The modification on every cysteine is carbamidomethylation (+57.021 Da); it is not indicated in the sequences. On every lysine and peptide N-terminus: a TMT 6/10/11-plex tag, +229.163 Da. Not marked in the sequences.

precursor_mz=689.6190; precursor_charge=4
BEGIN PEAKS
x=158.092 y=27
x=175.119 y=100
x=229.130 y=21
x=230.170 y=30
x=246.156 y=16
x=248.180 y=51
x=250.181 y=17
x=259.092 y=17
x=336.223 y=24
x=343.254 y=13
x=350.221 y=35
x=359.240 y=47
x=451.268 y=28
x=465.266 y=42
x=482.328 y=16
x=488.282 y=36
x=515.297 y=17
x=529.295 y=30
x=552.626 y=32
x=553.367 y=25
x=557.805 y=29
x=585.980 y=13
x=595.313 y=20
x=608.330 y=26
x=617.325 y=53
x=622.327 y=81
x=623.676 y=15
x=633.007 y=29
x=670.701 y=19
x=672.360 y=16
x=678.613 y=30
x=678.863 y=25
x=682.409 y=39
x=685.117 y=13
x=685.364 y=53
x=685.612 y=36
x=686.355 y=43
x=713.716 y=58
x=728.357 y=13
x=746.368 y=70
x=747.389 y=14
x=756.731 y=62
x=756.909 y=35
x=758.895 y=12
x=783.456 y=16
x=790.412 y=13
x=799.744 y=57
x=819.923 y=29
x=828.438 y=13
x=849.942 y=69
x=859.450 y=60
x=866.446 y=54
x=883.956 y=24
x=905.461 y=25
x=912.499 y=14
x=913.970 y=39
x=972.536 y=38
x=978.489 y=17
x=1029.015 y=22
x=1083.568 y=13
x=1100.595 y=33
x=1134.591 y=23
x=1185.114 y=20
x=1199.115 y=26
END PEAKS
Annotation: 175.119 = y1 +R; 246.156 = y2 +A; 359.240 = y3 +L; 488.282 = y4 +E; 617.325 = y5 +E; 746.368 = y6 +E; 859.450 = y7 +L; 972.536 = y8 +L; 1100.595 = y9 +Q; 756.909 = y12++ +QQR; 849.942 = y14++ +GE; 913.970 = y15++ +Q; 978.489 = y16++ +E; 1029.015 = y17++ +T; 343.254 = b1 +L; 250.181 = b2++ +R; 350.221 = b4++ +AE; 465.266 = b6++ +TE; 529.295 = b7++ +Q; 557.805 = b8++ +G; 622.327 = b9++ +E; 686.355 = b10++ +Q; 828.438 = b12++ +QR; 552.626 = b12+++; 595.313 = b13+++ +Q; 633.007 = b14+++ +L; 670.701 = b15+++ +L; 713.716 = b16+++ +E; 1134.591 = b17++ +E; 756.731 = b17+++; 1199.115 = b18++ +E; 799.744 = b18+++; 158.092 = y1-NH3; 229.130 = y2-NH3; 728.357 = y6-H2O; 1083.568 = y9-NH3; 905.461 = y15-NH3++; 482.328 = b2-NH3; 553.367 = b3-NH3; 682.409 = b4-NH3; 783.456 = b5-NH3; 912.499 = b6-NH3; 819.923 = b12-NH3++; 883.956 = b13-NH3++; 685.117 = prec-H2O++++; 685.364 = prec-NH3++++; 259.092 = internal EE; 230.170 = tag ion; 685.612 = prec-NH3++++ M+1
Candidate: LRAETEQGEQQRQLLEEELAR
Assignment confidence: confident, 99%
Mods: only the fixed ones | Molecular formula: C112[13C]4H196N35[15N]O41 | Bonds covered: 18 of 20 | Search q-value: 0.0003 | Protein match: Plectin (PLEC, Q15149) | Protein's organism: Homo sapiens | Observed mass: 2754.447 Da | Order taken from the database: A3-E4, Q11-R12

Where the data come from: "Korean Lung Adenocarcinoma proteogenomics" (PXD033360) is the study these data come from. In terms of species, the sample is from Homo sapiens. Recorded for this sample: material: lung tissue; clinical group: never-smoker lung adenocarcinoma without EGFR or ALK alteration; extract: tryptic peptides, high-pH reversed-phase fraction, global proteome; fraction: 10. The proteins had been digested by trypsin. Precursors were fragmented using HCD; instrument: Q Exactive.